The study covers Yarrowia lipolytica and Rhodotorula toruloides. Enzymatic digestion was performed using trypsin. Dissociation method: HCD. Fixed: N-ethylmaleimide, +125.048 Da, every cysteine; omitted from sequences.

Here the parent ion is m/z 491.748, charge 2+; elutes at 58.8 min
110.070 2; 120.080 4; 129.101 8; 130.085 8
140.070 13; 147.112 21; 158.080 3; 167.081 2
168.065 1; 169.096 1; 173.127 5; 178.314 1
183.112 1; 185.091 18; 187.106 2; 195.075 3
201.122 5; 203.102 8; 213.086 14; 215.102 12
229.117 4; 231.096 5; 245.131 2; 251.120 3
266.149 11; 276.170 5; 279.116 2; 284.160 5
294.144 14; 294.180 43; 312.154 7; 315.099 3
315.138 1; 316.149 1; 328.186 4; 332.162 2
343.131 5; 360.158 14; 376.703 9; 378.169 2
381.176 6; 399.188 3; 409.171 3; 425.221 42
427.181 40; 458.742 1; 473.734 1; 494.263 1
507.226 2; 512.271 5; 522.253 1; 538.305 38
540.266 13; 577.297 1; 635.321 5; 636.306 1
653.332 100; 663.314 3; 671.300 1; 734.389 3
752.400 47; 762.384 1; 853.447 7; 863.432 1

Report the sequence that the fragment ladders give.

A precursor at m/z 491.748 with charge 2+ means a neutral mass of 981.481 Da.

y series, read from the C-terminus, beginning at water plus a proton (19.018):
y1 147.112: +128.094 = K
y2 294.180: +147.068 = F
y3 425.221: +131.041 = M
y4 538.305: +113.084 = L/I
y5 653.332: +115.027 = D
y6 752.400: +99.068 = V
y7 853.447: +101.047 = T
From the final y ion to the full peptide (MH+): 129.04 = E

ETVDLMFK is the matched peptide, and its calculated mass is 981.484 Da. These steps cannot tell L from I.

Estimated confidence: very high
Fragment annotation: 147.112 y(1); 294.180 y(2); 425.221 y(3); 538.305 y(4); 653.332 y(5); 752.400 y(6); 376.703 y(6) 2+; 853.447 y(7); 231.096 b(2); 129.101 y(1)-H2O; 130.085 y(1)-NH3; 276.170 y(2)-H2O; 635.321 y(5)-H2O; 636.306 y(5)-NH3; 734.389 y(6)-H2O; 213.086 b(2)-H2O; 312.154 b(3)-H2O; 427.181 b(4)-H2O; 540.266 b(5)-H2O; 671.300 b(6)-H2O; 203.102 a(2); 173.127 TV-CO internal; 183.112 TV-H2O internal; 187.106 VD-CO internal; 201.122 TV internal; 215.102 VD internal; 229.117 DL internal; 245.131 LM internal; 251.120 MF-CO internal; 279.116 MF internal; 316.149 TVD internal; 328.186 VDL internal; 360.158 DLM internal; 507.226 DLMF internal; 120.080 immonium F